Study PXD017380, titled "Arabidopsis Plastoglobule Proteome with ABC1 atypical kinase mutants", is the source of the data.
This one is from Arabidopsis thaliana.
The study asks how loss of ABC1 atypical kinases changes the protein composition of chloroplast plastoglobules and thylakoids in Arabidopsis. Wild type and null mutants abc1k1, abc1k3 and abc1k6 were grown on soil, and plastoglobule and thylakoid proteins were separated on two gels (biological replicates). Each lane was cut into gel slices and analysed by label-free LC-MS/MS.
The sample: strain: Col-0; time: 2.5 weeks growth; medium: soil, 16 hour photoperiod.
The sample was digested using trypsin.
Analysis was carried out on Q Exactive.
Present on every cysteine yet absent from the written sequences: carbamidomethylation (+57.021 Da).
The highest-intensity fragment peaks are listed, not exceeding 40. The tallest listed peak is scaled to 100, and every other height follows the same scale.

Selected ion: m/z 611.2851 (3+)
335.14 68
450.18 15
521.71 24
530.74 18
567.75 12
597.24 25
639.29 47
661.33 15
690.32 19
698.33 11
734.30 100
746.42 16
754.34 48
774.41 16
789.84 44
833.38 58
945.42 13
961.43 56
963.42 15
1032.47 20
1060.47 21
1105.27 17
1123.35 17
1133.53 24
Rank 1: GPVATEGSTAQVHFDCR (secure)
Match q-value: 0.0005
Neutral mass: 1830.833 Da
Order not shown by the fragments: G1-V3, T5-E6, G7-S8, D15-R17
Peak annotations:
- 450.18: y3
- 597.24: y4
- 639.29: y11²⁺
- 734.30: y5
- 754.34: y13²⁺
- 789.84: y14²⁺
- 833.38: y6
- 961.43: y7
- 1032.47: y8
- 1133.53: y9